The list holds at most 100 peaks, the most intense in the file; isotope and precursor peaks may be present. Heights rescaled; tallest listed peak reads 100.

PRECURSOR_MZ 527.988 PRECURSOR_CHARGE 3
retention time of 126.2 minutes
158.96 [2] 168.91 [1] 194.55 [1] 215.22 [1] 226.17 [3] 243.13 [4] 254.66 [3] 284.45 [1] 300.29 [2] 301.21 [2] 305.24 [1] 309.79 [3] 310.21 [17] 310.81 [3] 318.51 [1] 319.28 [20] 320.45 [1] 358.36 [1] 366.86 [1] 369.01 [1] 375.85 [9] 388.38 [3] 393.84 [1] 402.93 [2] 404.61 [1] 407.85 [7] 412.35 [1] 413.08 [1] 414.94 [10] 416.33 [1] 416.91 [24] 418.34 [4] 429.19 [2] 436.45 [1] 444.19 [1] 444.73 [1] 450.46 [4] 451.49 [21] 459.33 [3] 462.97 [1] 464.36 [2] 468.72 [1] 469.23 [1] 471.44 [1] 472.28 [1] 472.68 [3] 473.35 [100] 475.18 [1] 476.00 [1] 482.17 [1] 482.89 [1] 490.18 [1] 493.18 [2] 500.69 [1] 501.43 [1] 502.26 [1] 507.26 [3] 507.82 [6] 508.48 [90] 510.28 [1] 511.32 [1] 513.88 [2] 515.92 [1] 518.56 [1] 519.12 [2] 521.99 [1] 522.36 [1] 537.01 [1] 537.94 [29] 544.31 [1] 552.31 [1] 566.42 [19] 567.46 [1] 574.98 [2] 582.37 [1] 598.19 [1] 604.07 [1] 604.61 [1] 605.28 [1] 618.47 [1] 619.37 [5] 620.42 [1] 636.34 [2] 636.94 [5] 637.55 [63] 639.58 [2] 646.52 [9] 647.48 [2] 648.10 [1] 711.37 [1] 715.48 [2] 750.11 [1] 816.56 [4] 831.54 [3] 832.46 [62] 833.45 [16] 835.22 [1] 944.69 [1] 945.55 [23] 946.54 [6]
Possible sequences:
1) (+304.21)-LLDWIEGK(+304.21) | 0.99
Mods: a TMTpro tag on the N-terminus and a TMTpro tag on K8
Chemical formula: C62[13C]14H122N12[15N]4O19
Calculated monoisotopic mass: 1580.9423 Da
Source protein: Cyclin-G-associated kinase (Gak, Q99KY4)
Species: Mus musculus
Measured neutral mass: 1580.942 Da
Peak labels: y(1) = 451.49 | y(2) = 508.48 | y(3) = 637.55 | y(3)²⁺ = 319.28 | y(4)²⁺ = 375.85 | b(1) = 418.34 | b(3) = 646.52 | b(4) = 832.46 | b(4)²⁺ = 416.91 | b(5) = 945.55 | b(5)²⁺ = 473.35 | b(6)²⁺ = 537.94 | b(7)²⁺ = 566.42 | y(3)-H2O = 619.37 | b(4)-H2O²⁺ = 407.85 | b(5)-H2O²⁺ = 464.36 | y(3)-H2O+i = 620.42 | b(3)+i = 647.48 | b(4)+i = 833.45 | b(5)+i = 946.54

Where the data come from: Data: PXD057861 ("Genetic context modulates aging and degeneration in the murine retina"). The origin of the sample is Mus musculus. Sample details: material: retina; mixed conditions: nine mouse strains at 4, 12 and 18 months, both sexes, plus pooled carrier channel. The peptides come from proteins digested with trypsin. Fragmentation: CID; instrument: Orbitrap Eclipse. The fragment scans are low resolution (about ±0.5 m/z).